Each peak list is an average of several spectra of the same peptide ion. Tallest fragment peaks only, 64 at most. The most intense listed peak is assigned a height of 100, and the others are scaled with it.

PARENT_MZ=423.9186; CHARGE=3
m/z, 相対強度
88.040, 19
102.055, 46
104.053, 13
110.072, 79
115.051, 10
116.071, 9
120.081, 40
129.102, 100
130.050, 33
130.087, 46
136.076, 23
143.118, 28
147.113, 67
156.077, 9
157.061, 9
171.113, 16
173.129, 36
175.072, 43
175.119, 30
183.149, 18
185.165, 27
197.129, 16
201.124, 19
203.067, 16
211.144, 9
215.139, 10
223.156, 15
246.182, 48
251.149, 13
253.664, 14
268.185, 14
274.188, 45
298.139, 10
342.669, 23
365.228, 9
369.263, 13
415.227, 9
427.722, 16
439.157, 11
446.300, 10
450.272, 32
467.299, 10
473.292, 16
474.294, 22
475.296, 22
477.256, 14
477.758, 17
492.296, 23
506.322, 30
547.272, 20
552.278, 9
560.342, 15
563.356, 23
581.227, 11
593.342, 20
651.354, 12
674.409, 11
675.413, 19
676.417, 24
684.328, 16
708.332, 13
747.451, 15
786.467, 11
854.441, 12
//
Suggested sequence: EIKPIENSIVK
Assignment confidence: near certain
Chemical formula: C57H100N14O18
Share of listed intensity explained: 25%
Bonds covered: 4 of 10
Order not shown by the fragments: E1-E6, S8-I9
Peak assignments: 129.102 -> y1-18, 147.113 -> y1, 246.182 -> y2, 130.087 -> y1-17, 102.055 -> a1, 563.356 -> b5-18, 560.342 -> y5, 215.139 -> a2, 446.300 -> y4

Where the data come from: The sample originates from Escherichia coli. Tandem mass spectra were obtained by HCD.